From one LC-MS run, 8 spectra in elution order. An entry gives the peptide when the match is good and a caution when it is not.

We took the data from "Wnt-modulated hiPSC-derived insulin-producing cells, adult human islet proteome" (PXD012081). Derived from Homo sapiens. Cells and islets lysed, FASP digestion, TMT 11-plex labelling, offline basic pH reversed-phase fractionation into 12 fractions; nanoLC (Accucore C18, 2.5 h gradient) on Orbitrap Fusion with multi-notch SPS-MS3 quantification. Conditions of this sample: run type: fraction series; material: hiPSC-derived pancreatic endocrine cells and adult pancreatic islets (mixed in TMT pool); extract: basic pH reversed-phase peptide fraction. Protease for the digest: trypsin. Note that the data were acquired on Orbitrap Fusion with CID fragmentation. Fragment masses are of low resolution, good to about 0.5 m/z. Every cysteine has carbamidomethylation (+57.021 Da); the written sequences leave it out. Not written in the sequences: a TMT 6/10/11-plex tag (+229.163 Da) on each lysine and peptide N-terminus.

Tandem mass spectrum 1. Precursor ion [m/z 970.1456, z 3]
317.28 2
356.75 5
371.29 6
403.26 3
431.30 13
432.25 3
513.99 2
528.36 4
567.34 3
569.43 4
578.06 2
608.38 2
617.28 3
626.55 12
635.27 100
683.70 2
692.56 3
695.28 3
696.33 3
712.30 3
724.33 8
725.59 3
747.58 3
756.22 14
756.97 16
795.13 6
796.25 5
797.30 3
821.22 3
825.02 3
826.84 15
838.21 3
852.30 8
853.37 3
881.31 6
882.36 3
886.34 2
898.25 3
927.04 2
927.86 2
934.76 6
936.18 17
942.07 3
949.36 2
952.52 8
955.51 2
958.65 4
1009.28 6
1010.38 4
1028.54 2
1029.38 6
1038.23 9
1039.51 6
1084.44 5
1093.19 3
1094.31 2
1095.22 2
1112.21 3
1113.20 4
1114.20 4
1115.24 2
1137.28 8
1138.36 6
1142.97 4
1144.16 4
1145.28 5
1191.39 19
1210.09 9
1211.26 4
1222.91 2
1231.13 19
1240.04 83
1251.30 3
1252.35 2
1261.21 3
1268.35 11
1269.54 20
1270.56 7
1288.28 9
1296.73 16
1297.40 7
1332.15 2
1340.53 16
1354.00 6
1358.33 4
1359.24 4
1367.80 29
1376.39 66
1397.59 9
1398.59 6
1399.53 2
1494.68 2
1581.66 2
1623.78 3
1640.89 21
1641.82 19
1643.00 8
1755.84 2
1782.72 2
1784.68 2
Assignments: [(371.29, "y3"), (712.30, "y6"), (898.25, "y8"), (886.34, "y17^2+"), (936.18, "y18^2+"), (1240.04, "y24^2+"), (826.84, "y24^3+"), (1296.73, "y25^2+"), (317.28, "b1"), (431.30, "b2"), (528.36, "b3"), (724.33, "b5"), (852.30, "b6"), (1038.23, "b8"), (1397.59, "b11"), (1269.54, "b23^2+"), (1367.80, "b25^2+"), (695.28, "y6-NH3"), (952.52, "y9-NH3"), (635.27, "y12^2+ or b10^2+"), (756.22, "y15^2+ or y22-H2O^3+"), (1191.39, "b22^2+ or y23^2+"), (1268.35, "y12 or b10"), (1640.89, "y16 or b14"), (432.25, "b2 13C"), (853.37, "b6 13C"), (1398.59, "b11 13C")]
Candidate: SNPPVQGEVMEGADNQGAGEQGRPVR (0.99)

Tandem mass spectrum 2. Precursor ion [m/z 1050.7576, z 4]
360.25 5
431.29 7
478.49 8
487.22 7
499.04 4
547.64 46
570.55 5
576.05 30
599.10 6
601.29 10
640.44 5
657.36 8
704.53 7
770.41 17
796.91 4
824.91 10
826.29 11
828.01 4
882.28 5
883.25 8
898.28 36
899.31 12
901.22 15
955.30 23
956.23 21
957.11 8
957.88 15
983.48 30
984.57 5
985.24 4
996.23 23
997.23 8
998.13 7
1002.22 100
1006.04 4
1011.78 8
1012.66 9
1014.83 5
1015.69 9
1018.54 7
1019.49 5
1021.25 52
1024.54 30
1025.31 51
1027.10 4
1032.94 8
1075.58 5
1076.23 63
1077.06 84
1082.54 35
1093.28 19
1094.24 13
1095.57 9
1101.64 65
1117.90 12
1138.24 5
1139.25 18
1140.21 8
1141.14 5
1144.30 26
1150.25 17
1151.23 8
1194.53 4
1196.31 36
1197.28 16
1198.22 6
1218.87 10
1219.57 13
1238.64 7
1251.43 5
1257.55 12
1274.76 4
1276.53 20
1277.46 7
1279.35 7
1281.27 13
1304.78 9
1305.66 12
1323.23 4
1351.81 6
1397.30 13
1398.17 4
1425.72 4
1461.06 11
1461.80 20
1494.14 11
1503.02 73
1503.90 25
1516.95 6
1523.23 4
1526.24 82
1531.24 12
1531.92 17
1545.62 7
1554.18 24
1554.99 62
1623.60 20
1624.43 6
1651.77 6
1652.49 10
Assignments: [(601.29, "y6"), (826.29, "y8"), (883.25, "y9"), (996.23, "y10"), (1093.28, "y11"), (547.64, "y11^2+"), (1150.25, "y12"), (1279.35, "y13"), (824.91, "y18^2+"), (882.28, "y19^2+"), (1025.31, "y22^2+"), (1117.90, "y24^2+"), (1503.02, "y29^2+"), (1002.22, "y29^3+"), (1531.24, "y30^2+"), (1021.25, "y30^3+"), (1623.60, "y32^2+"), (1082.54, "y32^3+"), (1651.77, "y33^2+"), (1101.64, "y33^3+"), (1144.30, "y34^3+"), (487.22, "b3"), (770.41, "b6"), (898.28, "b7"), (955.30, "b8"), (1139.25, "b10"), (1196.31, "b11"), (983.48, "b16^2+"), (1011.78, "b17^2+"), (1218.87, "b21^2+"), (1276.53, "b22^2+"), (1304.78, "b23^2+"), (1397.30, "b25^2+"), (1425.72, "b26^2+"), (1461.06, "b27^2+"), (1554.18, "b29^2+"), (899.31, "b7 13C"), (997.23, "y10 13C"), (1094.24, "y11 13C"), (1140.21, "b10 13C"), (1151.23, "y12 13C"), (1197.28, "b11 13C")]
Candidate: AGEP[Oxidation]GLQGP[Oxidation]AGP[Oxidation]P[Oxidation]GEKGEP[Oxidation]GDDGPSGAEGPP[Oxidation]GPQGLAGQR (0.70) / something unlisted (0.30)

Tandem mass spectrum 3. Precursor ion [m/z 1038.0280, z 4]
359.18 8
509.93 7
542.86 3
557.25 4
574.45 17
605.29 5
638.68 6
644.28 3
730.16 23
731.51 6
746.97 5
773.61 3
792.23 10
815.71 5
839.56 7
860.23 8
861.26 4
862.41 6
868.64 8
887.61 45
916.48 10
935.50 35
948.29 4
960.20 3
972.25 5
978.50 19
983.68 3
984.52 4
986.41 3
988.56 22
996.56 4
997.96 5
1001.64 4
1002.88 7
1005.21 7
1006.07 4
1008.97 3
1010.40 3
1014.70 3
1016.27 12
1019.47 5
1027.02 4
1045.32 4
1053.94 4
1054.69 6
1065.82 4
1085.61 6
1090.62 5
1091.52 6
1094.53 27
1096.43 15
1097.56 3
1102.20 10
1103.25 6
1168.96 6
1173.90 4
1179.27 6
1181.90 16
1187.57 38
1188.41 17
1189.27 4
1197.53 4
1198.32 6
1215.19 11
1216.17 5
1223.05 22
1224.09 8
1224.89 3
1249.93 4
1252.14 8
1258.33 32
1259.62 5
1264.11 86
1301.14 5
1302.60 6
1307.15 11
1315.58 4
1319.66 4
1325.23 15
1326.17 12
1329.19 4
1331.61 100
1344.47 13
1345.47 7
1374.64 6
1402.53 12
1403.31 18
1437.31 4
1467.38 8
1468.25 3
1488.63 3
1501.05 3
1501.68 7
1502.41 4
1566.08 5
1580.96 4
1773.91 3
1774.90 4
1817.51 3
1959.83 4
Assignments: [(605.29, "y3"), (574.45, "y7^2+"), (1773.91, "y13"), (1094.53, "y15^2+"), (1187.57, "y17^2+"), (792.23, "y17^3+"), (1223.05, "y18^2+"), (1402.53, "y23^2+"), (935.50, "y23^3+"), (1467.38, "y24^2+"), (978.50, "y24^3+"), (1016.27, "y25^3+"), (1264.11, "y33^3+"), (557.25, "b3"), (644.28, "b4"), (860.23, "b6"), (1045.32, "b8"), (1102.20, "b9"), (1215.19, "b10"), (1344.47, "b11"), (1488.63, "b13"), (1501.05, "b27^2+"), (1096.43, "b29^3+"), (1181.90, "b31^3+"), (887.61, "b17^2+ or y21^3+"), (916.48, "b18^2+ or y22^3+"), (1258.33, "y19^2+ or b33^3+"), (861.26, "b6 13C"), (1103.25, "b9 13C"), (1216.17, "b10 13C"), (1345.47, "b11 13C"), (1774.90, "y13 13C")]
Candidate: EPTSSEQGGLEGSGSAAGEGKPALSEEERQEQTK selected as M+1 (0.99)

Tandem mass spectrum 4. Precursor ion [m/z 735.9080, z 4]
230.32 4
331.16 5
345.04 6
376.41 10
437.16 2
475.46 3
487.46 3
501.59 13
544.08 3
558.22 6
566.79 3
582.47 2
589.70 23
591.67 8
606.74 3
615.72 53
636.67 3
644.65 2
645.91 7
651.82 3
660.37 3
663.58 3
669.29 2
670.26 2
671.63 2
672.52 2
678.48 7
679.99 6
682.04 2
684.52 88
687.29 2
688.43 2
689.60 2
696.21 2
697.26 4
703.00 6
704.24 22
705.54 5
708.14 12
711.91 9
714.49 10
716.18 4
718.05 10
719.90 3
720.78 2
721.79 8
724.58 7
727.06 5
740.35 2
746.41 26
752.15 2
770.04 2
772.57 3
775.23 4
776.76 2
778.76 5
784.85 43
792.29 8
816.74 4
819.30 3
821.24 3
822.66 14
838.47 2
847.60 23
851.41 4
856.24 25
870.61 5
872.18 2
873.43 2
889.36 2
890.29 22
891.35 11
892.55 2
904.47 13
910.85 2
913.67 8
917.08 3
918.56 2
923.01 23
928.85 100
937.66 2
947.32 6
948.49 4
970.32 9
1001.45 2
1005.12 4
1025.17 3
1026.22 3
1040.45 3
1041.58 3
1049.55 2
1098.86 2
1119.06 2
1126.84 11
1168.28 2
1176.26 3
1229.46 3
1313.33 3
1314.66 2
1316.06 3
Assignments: [(376.41, "y1"), (475.46, "y2"), (704.24, "y4"), (819.30, "y5"), (890.29, "y6"), (856.24, "y11^2+"), (913.67, "y12^2+"), (970.32, "y13^2+"), (1126.84, "y16^2+"), (331.16, "b1"), (688.43, "b2"), (501.59, "b5^2+"), (615.72, "b7^2+"), (708.14, "b9^2+"), (591.67, "b10^3+"), (746.41, "b14^3+"), (1176.26, "b15^2+"), (784.85, "b15^3+"), (822.66, "b16^3+"), (873.43, "y6-NH3"), (904.47, "y12-H2O^2+"), (660.37, "a2"), (891.35, "y6 13C")]
Candidate: TKPSELDQGKYDADDNVK selected as M+1 (0.50) / TKPSELDQ[Deamidated]GKYDADDNVK (0.35) / something unlisted (0.15)
Deamidation and a 13C precursor both add about 1 Da.

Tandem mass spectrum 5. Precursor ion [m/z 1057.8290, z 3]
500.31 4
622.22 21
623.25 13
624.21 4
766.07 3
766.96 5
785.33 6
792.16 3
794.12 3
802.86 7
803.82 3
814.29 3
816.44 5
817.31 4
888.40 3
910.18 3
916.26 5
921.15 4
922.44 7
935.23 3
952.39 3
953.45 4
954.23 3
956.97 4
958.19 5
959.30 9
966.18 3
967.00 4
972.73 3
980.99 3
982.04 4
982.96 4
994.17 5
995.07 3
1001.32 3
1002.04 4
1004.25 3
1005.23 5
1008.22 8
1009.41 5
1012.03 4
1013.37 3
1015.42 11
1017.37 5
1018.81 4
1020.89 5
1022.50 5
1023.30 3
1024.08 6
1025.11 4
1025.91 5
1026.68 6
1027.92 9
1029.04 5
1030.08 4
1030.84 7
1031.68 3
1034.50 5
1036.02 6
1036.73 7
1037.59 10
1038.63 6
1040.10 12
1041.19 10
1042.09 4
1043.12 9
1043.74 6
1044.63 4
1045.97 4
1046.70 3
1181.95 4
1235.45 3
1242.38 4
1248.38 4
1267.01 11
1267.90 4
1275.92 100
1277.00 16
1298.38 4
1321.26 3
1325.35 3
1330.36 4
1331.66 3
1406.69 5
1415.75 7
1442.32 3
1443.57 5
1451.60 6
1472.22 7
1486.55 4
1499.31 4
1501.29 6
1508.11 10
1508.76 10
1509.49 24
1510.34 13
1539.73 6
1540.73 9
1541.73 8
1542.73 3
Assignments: [(1022.50, "y9"), (1540.73, "y14"), (1275.92, "y23^2+"), (622.22, "b4"), (1267.01, "y23-H2O^2+ or y23-NH3^2+"), (1023.30, "y9 13C"), (1541.73, "y14 13C")]
Candidate: GGYDGYRPSFSNTPNSGYTQ[Deamidated]SQFSAPR (0.50) / GGYDGYRPSFSNTPNSGYTQSQ[Deamidated]FSAPR (0.25) / GGYDGYRPSFSNTPN[Deamidated]SGYTQSQFSAPR (0.15)
These differ only in where the modification sits.

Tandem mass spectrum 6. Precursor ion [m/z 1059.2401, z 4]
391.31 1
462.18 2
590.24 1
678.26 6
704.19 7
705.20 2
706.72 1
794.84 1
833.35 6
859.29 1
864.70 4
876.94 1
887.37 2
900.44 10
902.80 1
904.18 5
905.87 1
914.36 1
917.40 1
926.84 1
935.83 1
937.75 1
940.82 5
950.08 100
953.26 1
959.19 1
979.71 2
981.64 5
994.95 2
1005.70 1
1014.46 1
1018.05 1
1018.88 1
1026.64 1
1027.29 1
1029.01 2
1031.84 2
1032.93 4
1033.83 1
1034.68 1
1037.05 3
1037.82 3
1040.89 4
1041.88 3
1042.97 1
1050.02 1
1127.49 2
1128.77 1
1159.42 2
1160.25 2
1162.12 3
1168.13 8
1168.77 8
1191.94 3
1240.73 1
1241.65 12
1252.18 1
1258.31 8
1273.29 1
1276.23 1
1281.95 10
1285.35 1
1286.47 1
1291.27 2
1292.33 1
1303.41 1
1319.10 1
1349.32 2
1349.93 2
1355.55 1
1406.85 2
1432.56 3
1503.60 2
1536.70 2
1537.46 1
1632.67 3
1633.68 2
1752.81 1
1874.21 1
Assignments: [(704.19, "y6"), (904.18, "y8"), (1162.12, "y10"), (1291.27, "y11"), (1168.13, "y21^2+"), (678.26, "b8^2+"), (864.70, "b13^2+"), (900.44, "b14^2+"), (950.08, "b15^2+"), (1127.49, "b19^2+"), (1191.94, "b20^2+"), (1241.65, "b21^2+"), (1406.85, "b24^2+"), (1536.70, "b26^2+"), (1281.95, "b33^3+"), (1159.42, "y21-H2O^2+"), (705.20, "y6 13C"), (1292.33, "y11 13C")]
Candidate: AKQEPEVN[Deamidated]GGSGDAVPSGNEVSENMEEEAENQAESR (0.98)

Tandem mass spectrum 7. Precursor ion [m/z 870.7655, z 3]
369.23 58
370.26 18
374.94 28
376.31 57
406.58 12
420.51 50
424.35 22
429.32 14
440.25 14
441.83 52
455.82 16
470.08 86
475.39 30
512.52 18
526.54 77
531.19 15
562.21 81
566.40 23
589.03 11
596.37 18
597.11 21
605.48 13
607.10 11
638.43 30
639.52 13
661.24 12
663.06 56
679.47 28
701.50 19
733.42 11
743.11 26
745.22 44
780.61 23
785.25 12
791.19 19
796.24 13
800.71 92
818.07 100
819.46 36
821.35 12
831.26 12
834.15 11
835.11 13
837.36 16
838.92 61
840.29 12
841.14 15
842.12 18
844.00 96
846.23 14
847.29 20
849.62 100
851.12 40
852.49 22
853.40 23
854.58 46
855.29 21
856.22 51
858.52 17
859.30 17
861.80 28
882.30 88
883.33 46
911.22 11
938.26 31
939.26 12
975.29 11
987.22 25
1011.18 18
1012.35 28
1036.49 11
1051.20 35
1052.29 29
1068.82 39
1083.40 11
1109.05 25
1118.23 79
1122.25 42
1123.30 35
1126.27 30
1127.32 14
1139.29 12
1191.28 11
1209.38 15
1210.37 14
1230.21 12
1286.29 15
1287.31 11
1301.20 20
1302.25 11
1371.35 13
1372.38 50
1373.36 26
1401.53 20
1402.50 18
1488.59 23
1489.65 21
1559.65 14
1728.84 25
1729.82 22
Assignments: [(376.31, "y1"), (785.25, "y4"), (882.30, "y5"), (441.83, "y5^2+"), (1011.18, "y6"), (1126.27, "y7"), (1286.29, "y8"), (1401.53, "y9"), (701.50, "y9^2+"), (1488.59, "y10"), (745.22, "y10^2+"), (1559.65, "y11"), (780.61, "y11^2+"), (420.51, "b5^2+"), (938.26, "b6"), (470.08, "b6^2+"), (1051.20, "b7"), (526.54, "b7^2+"), (1122.25, "b8"), (1209.38, "b9"), (605.48, "b9^2+"), (663.06, "b10^2+"), (743.11, "b11^2+"), (800.71, "b12^2+"), (987.22, "b15^2+"), (1068.82, "b16^2+"), (1118.23, "b17^2+"), (661.24, "b4-H2O"), (791.19, "b12-H2O^2+"), (883.33, "y5 13C"), (939.26, "b6 13C"), (1052.29, "b7 13C"), (1123.30, "b8 13C"), (1127.32, "y7 13C"), (1210.37, "b9 13C"), (1287.31, "y8 13C"), (1402.50, "y9 13C"), (1489.65, "y10 13C")]
Candidate: QAHLCVLASN[Deamidated]CDEPM[Oxidation]YVK (0.90)

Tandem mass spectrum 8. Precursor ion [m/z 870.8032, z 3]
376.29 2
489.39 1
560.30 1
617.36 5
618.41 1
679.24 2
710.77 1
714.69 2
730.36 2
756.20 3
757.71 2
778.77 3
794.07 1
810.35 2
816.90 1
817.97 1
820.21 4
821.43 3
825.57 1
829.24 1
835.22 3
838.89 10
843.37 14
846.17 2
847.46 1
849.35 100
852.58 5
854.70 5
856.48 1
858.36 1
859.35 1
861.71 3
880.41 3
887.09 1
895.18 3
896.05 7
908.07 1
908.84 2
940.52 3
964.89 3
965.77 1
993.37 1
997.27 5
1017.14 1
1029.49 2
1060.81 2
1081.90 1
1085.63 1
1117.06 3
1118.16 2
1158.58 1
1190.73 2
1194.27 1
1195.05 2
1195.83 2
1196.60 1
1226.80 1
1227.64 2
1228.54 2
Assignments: [(617.36, "y4"), (861.71, "y6"), (838.89, "y11^2+"), (1117.06, "y16^2+"), (820.21, "b5"), (940.52, "b12^2+"), (997.27, "b13^2+"), (843.37, "y6-H2O"), (618.41, "y4 13C")]
Candidate: M[Oxidation]AEQDNKEAQEMIGALK selected as M+1 (0.99)